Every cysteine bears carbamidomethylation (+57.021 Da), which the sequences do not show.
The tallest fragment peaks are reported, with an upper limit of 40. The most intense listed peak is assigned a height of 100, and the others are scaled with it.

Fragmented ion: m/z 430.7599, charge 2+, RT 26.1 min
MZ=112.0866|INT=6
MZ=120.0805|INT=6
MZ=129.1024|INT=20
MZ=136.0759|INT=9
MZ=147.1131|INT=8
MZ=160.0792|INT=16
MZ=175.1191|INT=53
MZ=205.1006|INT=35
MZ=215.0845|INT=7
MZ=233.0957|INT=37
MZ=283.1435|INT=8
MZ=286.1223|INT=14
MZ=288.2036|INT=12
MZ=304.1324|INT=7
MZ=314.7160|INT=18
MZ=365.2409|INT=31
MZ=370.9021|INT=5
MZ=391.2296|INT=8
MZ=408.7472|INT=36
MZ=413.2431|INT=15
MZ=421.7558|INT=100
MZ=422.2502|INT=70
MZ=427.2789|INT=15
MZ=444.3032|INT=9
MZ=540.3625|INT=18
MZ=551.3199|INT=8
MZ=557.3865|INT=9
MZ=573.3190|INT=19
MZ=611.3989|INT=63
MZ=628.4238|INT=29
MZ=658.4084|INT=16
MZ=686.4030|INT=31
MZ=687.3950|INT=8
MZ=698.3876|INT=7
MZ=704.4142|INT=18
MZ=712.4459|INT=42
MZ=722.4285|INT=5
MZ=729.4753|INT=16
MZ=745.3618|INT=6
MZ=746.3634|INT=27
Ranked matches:
1. MTAIRLR (confidence 0.99)
Theoretical neutral mass: 859.5062 Da | Precursor mass error: -1.1 ppm | Precursor neutral mass: 859.505 Da
Ion assignments: y1 +R 175.1191, y2 +L 288.2036, y3 +R 444.3032, y4 +I 557.3865, y5 +A 628.4238, y5^2 314.7160, y6 +T 729.4753, y6^2 365.2409, b2 +MT 233.0957, b3 +A 304.1324, b5 +IR 573.3190, b6 +L 686.4030, y3-NH3 427.2789, y4-NH3 540.3625, y5-NH3 611.3989, y6-NH3 712.4459, b2-H2O 215.0845, b3-H2O 286.1223, a2 205.1006, a6 658.4084, parent-H2O^2 421.7558, parent-NH3^2 422.2502, imm(R-NH3) 112.0866

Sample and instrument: The technique used to fragment the peptides was HCD. Origin: chemical peptide synthesis.